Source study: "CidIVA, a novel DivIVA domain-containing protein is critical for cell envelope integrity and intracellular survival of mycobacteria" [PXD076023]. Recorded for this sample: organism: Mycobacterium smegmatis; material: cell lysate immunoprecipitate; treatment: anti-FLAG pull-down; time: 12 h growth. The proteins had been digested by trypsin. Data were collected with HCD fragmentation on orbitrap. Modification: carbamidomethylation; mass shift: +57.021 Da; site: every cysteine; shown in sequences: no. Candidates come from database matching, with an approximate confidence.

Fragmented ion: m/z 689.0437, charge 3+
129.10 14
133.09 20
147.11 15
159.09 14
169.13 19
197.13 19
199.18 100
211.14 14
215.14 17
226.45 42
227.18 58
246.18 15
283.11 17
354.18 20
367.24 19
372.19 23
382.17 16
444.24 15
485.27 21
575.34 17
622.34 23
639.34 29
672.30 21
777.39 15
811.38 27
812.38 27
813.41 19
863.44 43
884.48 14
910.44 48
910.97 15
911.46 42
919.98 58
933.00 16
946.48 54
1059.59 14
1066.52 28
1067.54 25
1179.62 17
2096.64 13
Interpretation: LILTAEVEHLGAAGDTVEVK (high)
PTMs: none; Molecular formula: C91H153N23O31; Calculated mass: 2064.1103 Da; Mass error: -0.5 ppm; Share of listed intensity explained: 41%; Cleavages seen: 6 of 19; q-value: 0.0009; Neutral mass: 2064.109 Da; Order not shown by the fragments: T4-A5, E6-D15, T16-E18
Assignments:
129.10	y1-H2O
147.11	y1
197.13	LT-H2O internal
199.18	a2
215.14	LT internal
227.18	b2
246.18	y2
575.34	y5
777.39	y15++
863.44	y17++
910.97	y18-H2O++
911.46	y18-NH3++
919.98	y18++